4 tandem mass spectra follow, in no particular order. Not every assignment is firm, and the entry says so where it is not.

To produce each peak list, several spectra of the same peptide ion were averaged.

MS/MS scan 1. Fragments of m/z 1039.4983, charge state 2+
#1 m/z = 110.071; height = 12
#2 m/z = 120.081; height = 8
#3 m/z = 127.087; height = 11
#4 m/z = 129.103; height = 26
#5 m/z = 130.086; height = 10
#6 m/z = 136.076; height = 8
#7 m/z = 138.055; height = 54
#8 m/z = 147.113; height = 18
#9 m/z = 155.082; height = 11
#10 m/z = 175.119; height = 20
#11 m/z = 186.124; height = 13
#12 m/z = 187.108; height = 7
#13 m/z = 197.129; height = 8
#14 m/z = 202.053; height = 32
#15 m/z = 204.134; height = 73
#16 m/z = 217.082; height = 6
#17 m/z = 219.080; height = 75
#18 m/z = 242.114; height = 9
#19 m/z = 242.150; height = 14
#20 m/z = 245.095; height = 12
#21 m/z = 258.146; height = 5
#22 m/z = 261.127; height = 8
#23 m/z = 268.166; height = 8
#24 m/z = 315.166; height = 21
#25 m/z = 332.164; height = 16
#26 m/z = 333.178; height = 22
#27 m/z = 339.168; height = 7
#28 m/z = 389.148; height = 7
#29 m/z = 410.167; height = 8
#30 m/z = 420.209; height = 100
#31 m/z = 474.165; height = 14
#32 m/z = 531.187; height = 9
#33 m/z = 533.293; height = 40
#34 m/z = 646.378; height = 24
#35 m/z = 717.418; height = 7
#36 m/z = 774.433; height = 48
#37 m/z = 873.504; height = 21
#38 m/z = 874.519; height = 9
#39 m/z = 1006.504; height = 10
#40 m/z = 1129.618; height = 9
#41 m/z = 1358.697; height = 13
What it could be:
  AM[Oxidation]LSGPM[Oxidation]GGDQQVGALISEGK: 99%
Formula: C85H144N24O32S2 | Matched intensity: 78% | Backbone bonds with an ion: 13 of 20 | Residues the ladder does not order: A1-M2, S4-M7, G8-D10
Peak annotations:
#1 m/z = 110.071; height = 12; ion = ?
#2 m/z = 120.081; height = 8; ion = ?
#3 m/z = 127.087; height = 11; ion = ?
#4 m/z = 129.103; height = 26; ion = y1-H2O
#5 m/z = 130.086; height = 10; ion = y1-NH3
#6 m/z = 136.076; height = 8; ion = ?
#7 m/z = 138.055; height = 54; ion = ?
#8 m/z = 147.113; height = 18; ion = y1
#9 m/z = 155.082; height = 11; ion = b2-CH4SO
#10 m/z = 175.119; height = 20; ion = ?
#11 m/z = 186.124; height = 13; ion = y2-H2O
#12 m/z = 187.108; height = 7; ion = y2-NH3
#13 m/z = 197.129; height = 8; ion = ?
#14 m/z = 202.053; height = 32; ion = ?
#15 m/z = 204.134; height = 73; ion = y2
#16 m/z = 217.082; height = 6; ion = internal SE
#17 m/z = 219.080; height = 75; ion = b2
#18 m/z = 242.114; height = 9; ion = internal SGP
#19 m/z = 242.150; height = 14; ion = internal GAL
#20 m/z = 245.095; height = 12; ion = internal PM[Oxidation]
#21 m/z = 258.146; height = 5; ion = internal LSG
#22 m/z = 261.127; height = 8; ion = internal M[Oxidation]L
#23 m/z = 268.166; height = 8; ion = b3-CH4SO
#24 m/z = 315.166; height = 21; ion = y3-H2O
#25 m/z = 332.164; height = 16; ion = b3
#26 m/z = 333.178; height = 22; ion = y3
#27 m/z = 339.168; height = 7; ion = ?
#28 m/z = 389.148; height = 7; ion = internal SGPM[Oxidation]
#29 m/z = 410.167; height = 8; ion = ?
#30 m/z = 420.209; height = 100; ion = y4
#31 m/z = 474.165; height = 14; ion = internal PM[Oxidation]GGD
#32 m/z = 531.187; height = 9; ion = ?
#33 m/z = 533.293; height = 40; ion = y5
#34 m/z = 646.378; height = 24; ion = y6
#35 m/z = 717.418; height = 7; ion = y7
#36 m/z = 774.433; height = 48; ion = y8
#37 m/z = 873.504; height = 21; ion = y9
#38 m/z = 874.519; height = 9; ion = y9 iso1
#39 m/z = 1006.504; height = 10; ion = ?
#40 m/z = 1129.618; height = 9; ion = y11
#41 m/z = 1358.697; height = 13; ion = y14

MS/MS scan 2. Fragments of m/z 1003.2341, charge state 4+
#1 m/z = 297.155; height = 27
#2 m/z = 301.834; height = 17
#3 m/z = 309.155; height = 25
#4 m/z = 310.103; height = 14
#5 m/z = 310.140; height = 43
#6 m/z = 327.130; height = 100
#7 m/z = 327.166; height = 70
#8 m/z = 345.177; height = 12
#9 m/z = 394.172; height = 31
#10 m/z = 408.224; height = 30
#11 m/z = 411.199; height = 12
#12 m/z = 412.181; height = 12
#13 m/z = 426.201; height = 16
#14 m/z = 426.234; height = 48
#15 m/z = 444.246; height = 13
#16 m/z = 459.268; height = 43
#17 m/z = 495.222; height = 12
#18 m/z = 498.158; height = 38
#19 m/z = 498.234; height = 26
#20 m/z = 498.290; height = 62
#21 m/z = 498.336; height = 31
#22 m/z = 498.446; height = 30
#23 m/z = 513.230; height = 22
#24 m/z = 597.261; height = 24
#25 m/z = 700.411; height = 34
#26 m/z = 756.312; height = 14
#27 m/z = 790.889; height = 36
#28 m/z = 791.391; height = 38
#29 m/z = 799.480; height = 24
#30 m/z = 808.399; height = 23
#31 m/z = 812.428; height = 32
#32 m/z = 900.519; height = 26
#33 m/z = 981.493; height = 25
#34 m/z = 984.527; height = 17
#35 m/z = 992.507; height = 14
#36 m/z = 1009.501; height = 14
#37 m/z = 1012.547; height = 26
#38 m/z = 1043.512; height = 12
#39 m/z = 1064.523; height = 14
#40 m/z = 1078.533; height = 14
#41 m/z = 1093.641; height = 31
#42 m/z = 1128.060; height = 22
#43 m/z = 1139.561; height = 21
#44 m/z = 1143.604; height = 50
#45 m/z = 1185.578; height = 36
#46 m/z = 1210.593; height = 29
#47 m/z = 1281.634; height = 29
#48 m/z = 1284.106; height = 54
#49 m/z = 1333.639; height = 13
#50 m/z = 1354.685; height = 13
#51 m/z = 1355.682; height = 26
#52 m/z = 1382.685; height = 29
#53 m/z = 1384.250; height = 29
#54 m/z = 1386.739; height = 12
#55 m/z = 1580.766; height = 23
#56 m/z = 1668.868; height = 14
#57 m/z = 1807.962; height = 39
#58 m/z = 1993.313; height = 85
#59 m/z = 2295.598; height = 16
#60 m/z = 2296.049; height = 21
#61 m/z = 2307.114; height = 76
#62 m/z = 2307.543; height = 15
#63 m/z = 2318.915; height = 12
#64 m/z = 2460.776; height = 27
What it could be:
  AATTVNGGTVHFKGEVVNAAC[Carbamidomethyl]AVN[Deamidated]MN[Deamidated]SVDQT[Phospho]VLLGQVR: 65%
  AATTVNGGTVHFKGEVVN[Deamidated]AAC[Carbamidomethyl]AVNMN[Deamidated]SVDQT[Phospho]VLLGQVR: 10%
  AATTVNGGTVHFKGEVVNAAC[Carbamidomethyl]AVN[Deamidated]MN[Deamidated]S[Phospho]VDQTVLLGQVR: 5%
The site of the modification is ambiguous.
Peak annotations under the best match:
#1 m/z = 297.155; height = 27; ion = ?
#2 m/z = 301.834; height = 17; ion = ?
#3 m/z = 309.155; height = 25; ion = ?
#4 m/z = 310.103; height = 14; ion = ?
#5 m/z = 310.140; height = 43; ion = ?
#6 m/z = 327.130; height = 100; ion = ?
#7 m/z = 327.166; height = 70; ion = b4-H2O
#8 m/z = 345.177; height = 12; ion = b4
#9 m/z = 394.172; height = 31; ion = internal T[Phospho]VL
#10 m/z = 408.224; height = 30; ion = ?
#11 m/z = 411.199; height = 12; ion = ?
#12 m/z = 412.181; height = 12; ion = ?
#13 m/z = 426.201; height = 16; ion = ?
#14 m/z = 426.234; height = 48; ion = b5-H2O
#15 m/z = 444.246; height = 13; ion = b5
#16 m/z = 459.268; height = 43; ion = y4
#17 m/z = 495.222; height = 12; ion = ?
#18 m/z = 498.158; height = 38; ion = ?
#19 m/z = 498.234; height = 26; ion = ?
#20 m/z = 498.290; height = 62; ion = ?
#21 m/z = 498.336; height = 31; ion = ?
#22 m/z = 498.446; height = 30; ion = ?
#23 m/z = 513.230; height = 22; ion = ?
#24 m/z = 597.261; height = 24; ion = ?
#25 m/z = 700.411; height = 34; ion = ?
#26 m/z = 756.312; height = 14; ion = ?
#27 m/z = 790.889; height = 36; ion = ?
#28 m/z = 791.391; height = 38; ion = ?
#29 m/z = 799.480; height = 24; ion = ?
#30 m/z = 808.399; height = 23; ion = ?
#31 m/z = 812.428; height = 32; ion = ?
#32 m/z = 900.519; height = 26; ion = ?
#33 m/z = 981.493; height = 25; ion = ?
#34 m/z = 984.527; height = 17; ion = ?
#35 m/z = 992.507; height = 14; ion = ?
#36 m/z = 1009.501; height = 14; ion = b11
#37 m/z = 1012.547; height = 26; ion = ?
#38 m/z = 1043.512; height = 12; ion = ?
#39 m/z = 1064.523; height = 14; ion = ?
#40 m/z = 1078.533; height = 14; ion = b22(2+)
#41 m/z = 1093.641; height = 31; ion = ?
#42 m/z = 1128.060; height = 22; ion = b23(2+)
#43 m/z = 1139.561; height = 21; ion = b12-NH3
#44 m/z = 1143.604; height = 50; ion = ?
#45 m/z = 1185.578; height = 36; ion = b24(2+)
#46 m/z = 1210.593; height = 29; ion = ?
#47 m/z = 1281.634; height = 29; ion = ?
#48 m/z = 1284.106; height = 54; ion = ?
#49 m/z = 1333.639; height = 13; ion = ?
#50 m/z = 1354.685; height = 13; ion = ?
#51 m/z = 1355.682; height = 26; ion = ?
#52 m/z = 1382.685; height = 29; ion = ?
#53 m/z = 1384.250; height = 29; ion = ?
#54 m/z = 1386.739; height = 12; ion = ?
#55 m/z = 1580.766; height = 23; ion = ?
#56 m/z = 1668.868; height = 14; ion = b17
#57 m/z = 1807.962; height = 39; ion = ?
#58 m/z = 1993.313; height = 85; ion = ?
#59 m/z = 2295.598; height = 16; ion = ?
#60 m/z = 2296.049; height = 21; ion = ?
#61 m/z = 2307.114; height = 76; ion = ?
#62 m/z = 2307.543; height = 15; ion = ?
#63 m/z = 2318.915; height = 12; ion = ?
#64 m/z = 2460.776; height = 27; ion = ?

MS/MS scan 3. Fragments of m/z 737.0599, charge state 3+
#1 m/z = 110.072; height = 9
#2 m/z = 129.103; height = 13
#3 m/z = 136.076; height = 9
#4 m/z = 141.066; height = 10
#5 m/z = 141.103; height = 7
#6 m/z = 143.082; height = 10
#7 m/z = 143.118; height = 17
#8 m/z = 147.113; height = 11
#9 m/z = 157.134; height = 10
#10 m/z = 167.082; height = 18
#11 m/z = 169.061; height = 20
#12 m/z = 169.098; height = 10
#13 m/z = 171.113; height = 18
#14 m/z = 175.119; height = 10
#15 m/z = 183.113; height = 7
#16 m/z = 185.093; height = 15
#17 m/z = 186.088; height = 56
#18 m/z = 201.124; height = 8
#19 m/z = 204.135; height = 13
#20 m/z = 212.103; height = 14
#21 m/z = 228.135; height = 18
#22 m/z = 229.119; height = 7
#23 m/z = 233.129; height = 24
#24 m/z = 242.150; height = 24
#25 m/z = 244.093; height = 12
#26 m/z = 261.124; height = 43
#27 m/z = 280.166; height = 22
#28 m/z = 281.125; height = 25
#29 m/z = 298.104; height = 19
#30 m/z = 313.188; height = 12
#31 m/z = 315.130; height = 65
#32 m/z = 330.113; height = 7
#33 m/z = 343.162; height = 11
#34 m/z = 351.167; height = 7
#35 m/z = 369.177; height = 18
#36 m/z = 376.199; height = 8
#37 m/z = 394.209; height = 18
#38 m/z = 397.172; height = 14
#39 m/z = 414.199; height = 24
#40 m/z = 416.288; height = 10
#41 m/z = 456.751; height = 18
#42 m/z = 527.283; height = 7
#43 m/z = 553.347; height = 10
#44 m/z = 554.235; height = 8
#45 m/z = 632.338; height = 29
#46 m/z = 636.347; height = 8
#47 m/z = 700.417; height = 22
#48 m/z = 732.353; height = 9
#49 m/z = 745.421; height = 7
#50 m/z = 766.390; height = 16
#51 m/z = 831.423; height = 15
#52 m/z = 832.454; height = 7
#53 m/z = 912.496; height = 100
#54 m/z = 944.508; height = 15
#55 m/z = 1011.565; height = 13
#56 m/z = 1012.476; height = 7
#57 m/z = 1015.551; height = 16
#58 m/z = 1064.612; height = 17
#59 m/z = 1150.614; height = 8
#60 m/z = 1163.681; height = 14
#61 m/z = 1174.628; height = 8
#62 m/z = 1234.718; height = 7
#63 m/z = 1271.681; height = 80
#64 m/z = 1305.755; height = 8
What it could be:
  ANEVINPSLPYVPDFHGVIK: 99%
Formula: C103H157N25O29 | Matched intensity: 63% | Backbone bonds with an ion: 12 of 19 | Residues the ladder does not order: A1-N2, N6-L9, P13-D14, G17-I19
Peak annotations:
#1 m/z = 110.072; height = 9; ion = Imm-H
#2 m/z = 129.103; height = 13; ion = y1-H2O
#3 m/z = 136.076; height = 9; ion = Imm-Y
#4 m/z = 141.066; height = 10; ion = ?
#5 m/z = 141.103; height = 7; ion = ?
#6 m/z = 143.082; height = 10; ion = ?
#7 m/z = 143.118; height = 17; ion = ?
#8 m/z = 147.113; height = 11; ion = y1
#9 m/z = 157.134; height = 10; ion = ?
#10 m/z = 167.082; height = 18; ion = internal PS-H2O
#11 m/z = 169.061; height = 20; ion = b2-NH3
#12 m/z = 169.098; height = 10; ion = ?
#13 m/z = 171.113; height = 18; ion = ?
#14 m/z = 175.119; height = 10; ion = ?
#15 m/z = 183.113; height = 7; ion = internal SL-H2O
#16 m/z = 185.093; height = 15; ion = internal PS
#17 m/z = 186.088; height = 56; ion = b2
#18 m/z = 201.124; height = 8; ion = internal SL
#19 m/z = 204.135; height = 13; ion = ?
#20 m/z = 212.103; height = 14; ion = internal NP
#21 m/z = 228.135; height = 18; ion = internal IN
#22 m/z = 229.119; height = 7; ion = internal EV
#23 m/z = 233.129; height = 24; ion = internal PY-CO
#24 m/z = 242.150; height = 24; ion = ?
#25 m/z = 244.093; height = 12; ion = internal NE
#26 m/z = 261.124; height = 43; ion = internal PY
#27 m/z = 280.166; height = 22; ion = ?
#28 m/z = 281.125; height = 25; ion = ?
#29 m/z = 298.104; height = 19; ion = b3-NH3
#30 m/z = 313.188; height = 12; ion = ?
#31 m/z = 315.130; height = 65; ion = b3
#32 m/z = 330.113; height = 7; ion = ?
#33 m/z = 343.162; height = 11; ion = internal NEV
#34 m/z = 351.167; height = 7; ion = ?
#35 m/z = 369.177; height = 18; ion = ?
#36 m/z = 376.199; height = 8; ion = ?
#37 m/z = 394.209; height = 18; ion = ?
#38 m/z = 397.172; height = 14; ion = b4-NH3
#39 m/z = 414.199; height = 24; ion = b4
#40 m/z = 416.288; height = 10; ion = y4
#41 m/z = 456.751; height = 18; ion = y8(2+)
#42 m/z = 527.283; height = 7; ion = b5
#43 m/z = 553.347; height = 10; ion = y5
#44 m/z = 554.235; height = 8; ion = internal PDFHG
#45 m/z = 632.338; height = 29; ion = ?
#46 m/z = 636.347; height = 8; ion = y11(2+)
#47 m/z = 700.417; height = 22; ion = y6
#48 m/z = 732.353; height = 9; ion = ?
#49 m/z = 745.421; height = 7; ion = ?
#50 m/z = 766.390; height = 16; ion = ?
#51 m/z = 831.423; height = 15; ion = ?
#52 m/z = 832.454; height = 7; ion = ?
#53 m/z = 912.496; height = 100; ion = y8
#54 m/z = 944.508; height = 15; ion = ?
#55 m/z = 1011.565; height = 13; ion = y9
#56 m/z = 1012.476; height = 7; ion = ?
#57 m/z = 1015.551; height = 16; ion = ?
#58 m/z = 1064.612; height = 17; ion = ?
#59 m/z = 1150.614; height = 8; ion = ?
#60 m/z = 1163.681; height = 14; ion = ?
#61 m/z = 1174.628; height = 8; ion = y10
#62 m/z = 1234.718; height = 7; ion = ?
#63 m/z = 1271.681; height = 80; ion = y11
#64 m/z = 1305.755; height = 8; ion = ?

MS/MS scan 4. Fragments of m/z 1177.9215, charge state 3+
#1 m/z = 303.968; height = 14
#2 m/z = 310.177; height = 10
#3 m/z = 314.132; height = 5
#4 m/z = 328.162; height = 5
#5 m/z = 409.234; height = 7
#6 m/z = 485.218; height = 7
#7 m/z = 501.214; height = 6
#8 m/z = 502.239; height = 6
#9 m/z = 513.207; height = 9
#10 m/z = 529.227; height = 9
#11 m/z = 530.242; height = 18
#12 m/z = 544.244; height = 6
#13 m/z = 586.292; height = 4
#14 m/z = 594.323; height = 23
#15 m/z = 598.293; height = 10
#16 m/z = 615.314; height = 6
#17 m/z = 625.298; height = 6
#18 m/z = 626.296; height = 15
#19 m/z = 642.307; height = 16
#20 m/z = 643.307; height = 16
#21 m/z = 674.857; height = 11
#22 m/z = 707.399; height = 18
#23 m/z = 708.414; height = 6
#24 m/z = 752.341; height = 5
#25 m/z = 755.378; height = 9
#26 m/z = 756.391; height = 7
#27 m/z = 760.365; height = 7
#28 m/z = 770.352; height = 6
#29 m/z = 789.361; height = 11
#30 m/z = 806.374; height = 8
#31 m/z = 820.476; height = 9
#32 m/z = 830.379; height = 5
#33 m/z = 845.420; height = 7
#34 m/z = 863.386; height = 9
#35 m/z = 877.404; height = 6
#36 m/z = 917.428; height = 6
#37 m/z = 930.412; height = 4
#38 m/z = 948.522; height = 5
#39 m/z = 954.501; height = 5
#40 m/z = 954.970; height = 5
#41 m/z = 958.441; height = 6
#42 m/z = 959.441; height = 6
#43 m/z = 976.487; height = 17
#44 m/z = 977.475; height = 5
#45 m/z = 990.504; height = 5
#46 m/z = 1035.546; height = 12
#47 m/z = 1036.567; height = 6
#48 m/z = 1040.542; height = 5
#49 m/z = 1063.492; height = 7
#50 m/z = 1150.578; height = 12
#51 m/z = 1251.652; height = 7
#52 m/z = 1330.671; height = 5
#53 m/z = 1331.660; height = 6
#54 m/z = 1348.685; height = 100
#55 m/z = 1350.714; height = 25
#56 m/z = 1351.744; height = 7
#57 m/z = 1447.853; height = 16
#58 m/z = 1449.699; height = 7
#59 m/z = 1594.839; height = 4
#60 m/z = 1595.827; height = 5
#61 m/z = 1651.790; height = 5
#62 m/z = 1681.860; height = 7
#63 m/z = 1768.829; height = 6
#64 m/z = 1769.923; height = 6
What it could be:
  AMGGNVIYGISSPSQGMLSSFVPTDSQIIGQVYK: 99%
Formula: C156H247N39O50S2 | Matched intensity: 70% | Backbone bonds with an ion: 19 of 33 | Residues the ladder does not order: A1-V6, P13-L18, F21-V22, T24-D25, G30-Q31, Y33-K34
Peak annotations:
#1 m/z = 303.968; height = 14; ion = ?
#2 m/z = 310.177; height = 10; ion = y2
#3 m/z = 314.132; height = 5; ion = internal PTD
#4 m/z = 328.162; height = 5; ion = internal GGNV
#5 m/z = 409.234; height = 7; ion = y3
#6 m/z = 485.218; height = 7; ion = ?
#7 m/z = 501.214; height = 6; ion = internal PSQGM
#8 m/z = 502.239; height = 6; ion = a6
#9 m/z = 513.207; height = 9; ion = b6-NH3
#10 m/z = 529.227; height = 9; ion = ?
#11 m/z = 530.242; height = 18; ion = b6
#12 m/z = 544.244; height = 6; ion = ?
#13 m/z = 586.292; height = 4; ion = ?
#14 m/z = 594.323; height = 23; ion = y5
#15 m/z = 598.293; height = 10; ion = ?
#16 m/z = 615.314; height = 6; ion = a7
#17 m/z = 625.298; height = 6; ion = b7-H2O
#18 m/z = 626.296; height = 15; ion = b7-NH3
#19 m/z = 642.307; height = 16; ion = internal PTDSQI
#20 m/z = 643.307; height = 16; ion = b7
#21 m/z = 674.857; height = 11; ion = y12(2+)
#22 m/z = 707.399; height = 18; ion = y6
#23 m/z = 708.414; height = 6; ion = y6 iso1
#24 m/z = 752.341; height = 5; ion = ?
#25 m/z = 755.378; height = 9; ion = ?
#26 m/z = 756.391; height = 7; ion = ?
#27 m/z = 760.365; height = 7; ion = ?
#28 m/z = 770.352; height = 6; ion = ?
#29 m/z = 789.361; height = 11; ion = b8-NH3
#30 m/z = 806.374; height = 8; ion = b8
#31 m/z = 820.476; height = 9; ion = y7
#32 m/z = 830.379; height = 5; ion = ?
#33 m/z = 845.420; height = 7; ion = b9-H2O
#34 m/z = 863.386; height = 9; ion = b9
#35 m/z = 877.404; height = 6; ion = ?
#36 m/z = 917.428; height = 6; ion = ?
#37 m/z = 930.412; height = 4; ion = ?
#38 m/z = 948.522; height = 5; ion = y8
#39 m/z = 954.501; height = 5; ion = ?
#40 m/z = 954.970; height = 5; ion = ?
#41 m/z = 958.441; height = 6; ion = b10-H2O
#42 m/z = 959.441; height = 6; ion = b10-NH3
#43 m/z = 976.487; height = 17; ion = b10
#44 m/z = 977.475; height = 5; ion = b10 iso1
#45 m/z = 990.504; height = 5; ion = ?
#46 m/z = 1035.546; height = 12; ion = y9
#47 m/z = 1036.567; height = 6; ion = y9 iso1
#48 m/z = 1040.542; height = 5; ion = ?
#49 m/z = 1063.492; height = 7; ion = b11
#50 m/z = 1150.578; height = 12; ion = b12
#51 m/z = 1251.652; height = 7; ion = y11
#52 m/z = 1330.671; height = 5; ion = y12-H2O
#53 m/z = 1331.660; height = 6; ion = y12-NH3
#54 m/z = 1348.685; height = 100; ion = y12
#55 m/z = 1350.714; height = 25; ion = ?
#56 m/z = 1351.744; height = 7; ion = ?
#57 m/z = 1447.853; height = 16; ion = ?
#58 m/z = 1449.699; height = 7; ion = ?
#59 m/z = 1594.839; height = 4; ion = y14
#60 m/z = 1595.827; height = 5; ion = y14 iso1
#61 m/z = 1651.790; height = 5; ion = ?
#62 m/z = 1681.860; height = 7; ion = y15
#63 m/z = 1768.829; height = 6; ion = y16
#64 m/z = 1769.923; height = 6; ion = ?

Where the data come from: organism=Escherichia coli. Fragmentation mode: HCD.